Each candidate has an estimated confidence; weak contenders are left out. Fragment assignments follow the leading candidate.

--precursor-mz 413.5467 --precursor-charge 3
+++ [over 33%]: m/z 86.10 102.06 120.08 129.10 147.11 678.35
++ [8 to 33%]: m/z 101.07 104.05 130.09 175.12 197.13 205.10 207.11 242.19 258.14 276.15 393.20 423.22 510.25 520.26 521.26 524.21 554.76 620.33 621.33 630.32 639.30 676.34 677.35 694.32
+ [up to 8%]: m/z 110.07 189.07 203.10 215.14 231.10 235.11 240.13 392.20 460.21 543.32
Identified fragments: {"imm L/I": 86.10, "imm Q": 101.07, "imm E": 102.06, "imm F": 120.08, "y1-H2O": 129.10, "y1-NH3": 130.09, "y1": 147.11, "int(TE-CO)": 203.10, "int(TE)": 231.10, "int(SF)": 235.11, "b2": 242.19, "y2-H2O": 258.14, "y2": 276.15, "y3": 423.22, "y4": 510.25, "y9-NH3(2+)": 554.76, "y5": 639.30}
Candidate: LKTEQESFEK
How sure: 0.99
Alternatives: none in contention
Modified residues: none
Molecular formula: C54H87N13O20
Calculated mass: 1237.6190 Da
Mass error: -0.6 ppm
Bonds covered: 6 of 9
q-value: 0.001
Neutral mass: 1237.618 Da

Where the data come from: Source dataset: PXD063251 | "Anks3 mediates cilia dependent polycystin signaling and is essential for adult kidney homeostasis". The analysed material came from Mus musculus. Experimental condition: strain: Pkd1 flox/flox; Pax8rtTA; TetOCre; material: primary kidney cell culture; extract: anti-Anks3 immunoprecipitate, 75 kDa gel band. Enzyme used for proteolysis: trypsin. The instrument used was Q Exactive Plus.